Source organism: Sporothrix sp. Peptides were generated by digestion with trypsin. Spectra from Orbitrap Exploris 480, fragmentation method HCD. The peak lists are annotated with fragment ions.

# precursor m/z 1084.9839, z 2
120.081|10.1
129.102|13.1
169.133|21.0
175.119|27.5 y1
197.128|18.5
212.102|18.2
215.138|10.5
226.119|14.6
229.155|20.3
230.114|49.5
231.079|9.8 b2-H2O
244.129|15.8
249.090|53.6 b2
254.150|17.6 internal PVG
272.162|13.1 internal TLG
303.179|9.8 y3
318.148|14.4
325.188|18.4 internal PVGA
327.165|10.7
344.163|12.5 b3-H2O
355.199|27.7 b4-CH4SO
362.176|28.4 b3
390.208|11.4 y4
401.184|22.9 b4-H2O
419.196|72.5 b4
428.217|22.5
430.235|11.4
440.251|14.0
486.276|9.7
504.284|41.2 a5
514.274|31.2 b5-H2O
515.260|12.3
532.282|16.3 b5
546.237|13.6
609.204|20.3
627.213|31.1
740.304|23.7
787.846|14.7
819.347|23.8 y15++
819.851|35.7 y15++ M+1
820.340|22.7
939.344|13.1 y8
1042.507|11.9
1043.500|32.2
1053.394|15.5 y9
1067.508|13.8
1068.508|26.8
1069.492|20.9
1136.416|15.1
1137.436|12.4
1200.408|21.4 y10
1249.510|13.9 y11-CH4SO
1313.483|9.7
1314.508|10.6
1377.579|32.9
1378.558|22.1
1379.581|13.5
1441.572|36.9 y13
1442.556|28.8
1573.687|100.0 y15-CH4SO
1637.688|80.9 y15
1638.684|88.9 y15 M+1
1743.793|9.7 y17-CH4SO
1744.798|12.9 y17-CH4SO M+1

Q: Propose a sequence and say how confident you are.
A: M(ox)TLGLPVGAIM(ox)NC(cam)C(cam)DNSGAR - 0.99

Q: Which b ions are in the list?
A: b2, b3, b4 and b5.

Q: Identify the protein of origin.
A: 60S ribosomal protein L23A (RPL23A, A0ABP0CR53, Sporothrix eucalyptigena), residues 15 to 34.